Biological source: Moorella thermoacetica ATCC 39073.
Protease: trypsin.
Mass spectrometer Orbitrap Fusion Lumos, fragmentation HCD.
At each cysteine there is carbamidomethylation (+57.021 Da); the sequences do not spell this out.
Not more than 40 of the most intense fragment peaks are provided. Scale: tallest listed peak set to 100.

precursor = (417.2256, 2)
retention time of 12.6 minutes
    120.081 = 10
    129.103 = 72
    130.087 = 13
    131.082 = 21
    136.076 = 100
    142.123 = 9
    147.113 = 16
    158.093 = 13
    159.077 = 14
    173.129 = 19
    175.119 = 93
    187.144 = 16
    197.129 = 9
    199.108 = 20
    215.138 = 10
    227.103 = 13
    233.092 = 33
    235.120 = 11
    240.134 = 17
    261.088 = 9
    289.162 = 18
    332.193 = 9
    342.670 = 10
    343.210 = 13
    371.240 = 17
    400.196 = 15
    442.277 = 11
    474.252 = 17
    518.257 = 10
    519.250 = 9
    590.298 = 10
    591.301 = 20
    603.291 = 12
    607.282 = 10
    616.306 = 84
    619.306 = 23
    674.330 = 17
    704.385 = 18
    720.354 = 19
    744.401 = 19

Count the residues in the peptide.
Residues: 8.

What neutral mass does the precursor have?
832.437 Da = 2 × (m/z − 1.00728).

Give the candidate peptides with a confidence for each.
ITTADNAK
Estimated confidence: strong, 90%

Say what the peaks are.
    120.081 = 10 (?)
    129.103 = 72 (y1-H2O)
    130.087 = 13 (y1-NH3)
    131.082 = 21 (?)
    136.076 = 100 (?)
    142.123 = 9 (?)
    147.113 = 16 (y1)
    158.093 = 13 (?)
    159.077 = 14 (?)
    173.129 = 19 (?)
    175.119 = 93 (?)
    187.144 = 16 (a2)
    197.129 = 9 (b2-H2O)
    199.108 = 20 (?)
    215.138 = 10 (b2)
    227.103 = 13 (?)
    233.092 = 33 (?)
    235.120 = 11 (?)
    240.134 = 17 (?)
    261.088 = 9 (?)
    289.162 = 18 (?)
    332.193 = 9 (y3)
    342.670 = 10 (?)
    343.210 = 13 (?)
    371.240 = 17 (?)
    400.196 = 15 (?)
    442.277 = 11 (?)
    474.252 = 17 (?)
    518.257 = 10 (y5)
    519.250 = 9 (?)
    590.298 = 10 (?)
    591.301 = 20 (?)
    603.291 = 12 (?)
    607.282 = 10 (?)
    616.306 = 84 (?)
    619.306 = 23 (y6)
    674.330 = 17 (?)
    704.385 = 18 (?)
    720.354 = 19 (y7)
    744.401 = 19 (?)